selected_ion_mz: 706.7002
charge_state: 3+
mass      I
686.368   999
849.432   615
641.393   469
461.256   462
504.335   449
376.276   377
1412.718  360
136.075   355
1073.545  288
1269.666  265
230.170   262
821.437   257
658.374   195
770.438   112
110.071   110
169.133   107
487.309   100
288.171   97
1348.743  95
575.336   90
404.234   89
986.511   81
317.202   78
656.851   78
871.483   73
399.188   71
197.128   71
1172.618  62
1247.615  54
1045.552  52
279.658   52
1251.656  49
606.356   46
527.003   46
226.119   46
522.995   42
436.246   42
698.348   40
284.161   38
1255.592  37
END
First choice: [TMT6plex]-SSGPQYPVSDTEHQK[TMT6plex]
Posterior probability: 99%
PTMs: a TMT 6/10/11-plex tag on the N-terminus and a TMT 6/10/11-plex tag on K15
Molecular formula: C86[13C]8H146N22[15N]2O31
Monoisotopic mass: 2117.0795 Da
Explained intensity: 86%
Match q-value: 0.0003
Observed mass: 2117.079 Da
Residues the ladder does not order: P4-Q5
Explained peaks:
686.368 b5
849.432 b6
641.393 y3
461.256 b3
504.335 y2
376.276 y1
136.075 Imm-Y
1073.545 y7
1269.666 y9
230.170 whole tag
821.437 a6
658.374 a5
770.438 y4
110.071 Imm-H
169.133 int(PV-28)
487.309 y2-17
404.234 b2
986.511 y6
317.202 b1
871.483 y5
399.188 int(PVSD)
197.128 int(PV)
1172.618 y8
1247.615 b10
1045.552 b8
1251.656 y9-18
226.119 int(PQ)
436.246 y5^2+
284.161 int(PVS)

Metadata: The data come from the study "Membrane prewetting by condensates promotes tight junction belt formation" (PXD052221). Species of origin: Canis lupus familiaris. The sample: strain: MDCK-II. Enzyme used for proteolysis: trypsin. Spectrometer: Orbitrap Fusion Lumos.